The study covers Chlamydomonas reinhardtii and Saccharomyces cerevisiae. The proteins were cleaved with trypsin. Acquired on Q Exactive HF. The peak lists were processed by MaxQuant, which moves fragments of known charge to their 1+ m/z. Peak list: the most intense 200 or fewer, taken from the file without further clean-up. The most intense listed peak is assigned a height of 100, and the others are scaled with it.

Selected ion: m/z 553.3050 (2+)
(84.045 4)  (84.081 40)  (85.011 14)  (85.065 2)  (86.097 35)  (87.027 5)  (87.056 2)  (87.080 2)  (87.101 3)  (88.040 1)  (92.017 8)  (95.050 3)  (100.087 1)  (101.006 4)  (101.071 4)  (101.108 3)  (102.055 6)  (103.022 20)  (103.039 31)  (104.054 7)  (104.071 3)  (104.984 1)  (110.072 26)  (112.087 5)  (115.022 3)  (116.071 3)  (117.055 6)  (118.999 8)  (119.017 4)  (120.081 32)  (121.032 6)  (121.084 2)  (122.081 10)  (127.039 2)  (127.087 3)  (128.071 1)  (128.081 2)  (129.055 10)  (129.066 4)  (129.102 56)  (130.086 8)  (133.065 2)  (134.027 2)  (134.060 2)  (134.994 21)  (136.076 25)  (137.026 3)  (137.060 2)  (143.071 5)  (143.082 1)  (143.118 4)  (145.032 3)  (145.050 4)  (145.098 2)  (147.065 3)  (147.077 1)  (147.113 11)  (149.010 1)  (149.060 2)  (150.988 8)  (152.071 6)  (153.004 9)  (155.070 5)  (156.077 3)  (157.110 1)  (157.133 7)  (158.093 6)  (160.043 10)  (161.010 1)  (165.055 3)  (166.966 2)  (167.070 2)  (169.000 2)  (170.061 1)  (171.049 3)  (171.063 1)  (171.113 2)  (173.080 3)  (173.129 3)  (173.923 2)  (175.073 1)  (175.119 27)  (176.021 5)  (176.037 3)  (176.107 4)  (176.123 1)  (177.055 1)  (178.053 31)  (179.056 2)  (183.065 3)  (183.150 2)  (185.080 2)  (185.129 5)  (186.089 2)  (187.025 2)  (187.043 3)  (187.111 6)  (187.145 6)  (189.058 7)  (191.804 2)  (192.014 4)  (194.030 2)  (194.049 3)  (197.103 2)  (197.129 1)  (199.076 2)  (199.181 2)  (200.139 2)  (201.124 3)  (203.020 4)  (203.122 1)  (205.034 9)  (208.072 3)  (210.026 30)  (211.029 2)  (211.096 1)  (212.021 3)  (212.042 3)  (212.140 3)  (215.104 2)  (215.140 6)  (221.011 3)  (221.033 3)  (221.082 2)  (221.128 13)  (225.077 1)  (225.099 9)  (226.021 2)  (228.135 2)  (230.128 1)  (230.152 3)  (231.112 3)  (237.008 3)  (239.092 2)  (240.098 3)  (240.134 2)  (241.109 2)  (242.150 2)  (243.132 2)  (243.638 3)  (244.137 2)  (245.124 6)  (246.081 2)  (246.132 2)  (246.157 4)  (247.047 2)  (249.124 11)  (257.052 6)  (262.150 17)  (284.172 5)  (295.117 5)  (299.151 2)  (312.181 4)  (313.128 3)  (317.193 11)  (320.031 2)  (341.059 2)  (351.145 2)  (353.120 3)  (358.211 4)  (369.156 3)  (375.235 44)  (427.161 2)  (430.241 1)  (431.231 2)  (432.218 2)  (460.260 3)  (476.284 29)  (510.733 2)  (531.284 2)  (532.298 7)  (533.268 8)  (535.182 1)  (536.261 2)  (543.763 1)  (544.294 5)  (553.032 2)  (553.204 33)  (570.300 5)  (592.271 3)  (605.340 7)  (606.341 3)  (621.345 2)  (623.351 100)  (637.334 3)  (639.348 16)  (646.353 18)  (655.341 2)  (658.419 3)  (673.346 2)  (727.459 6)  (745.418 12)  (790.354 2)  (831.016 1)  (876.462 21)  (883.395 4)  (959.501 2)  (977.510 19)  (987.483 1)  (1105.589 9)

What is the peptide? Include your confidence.
KTMVLTDAAR
Certainty: high, 99%

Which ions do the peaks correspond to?
175.119 is y1 | 246.157 is y2 | 317.193 is y3 | 432.218 is y4 | 533.268 is y5 | 646.353 is y6 | 745.418 is y7 | 876.462 is y8 | 977.510 is y9 | 230.152 is b2 | 460.260 is b4 | 157.110 is y1-H2O | 158.093 is y1-NH3 | 959.501 is y9-H2O | 212.140 is b2-H2O | 101.108 is a1 | 544.294 is p-H2O²⁺ | 84.081 is immonium K-NH3 | 86.097 is immonium L/I | 88.040 is immonium D | 104.054 is immonium M | 112.087 is immonium R-NH3

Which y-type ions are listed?
y1, y2, y3, y4, y5, y6, y7, y8 and y9.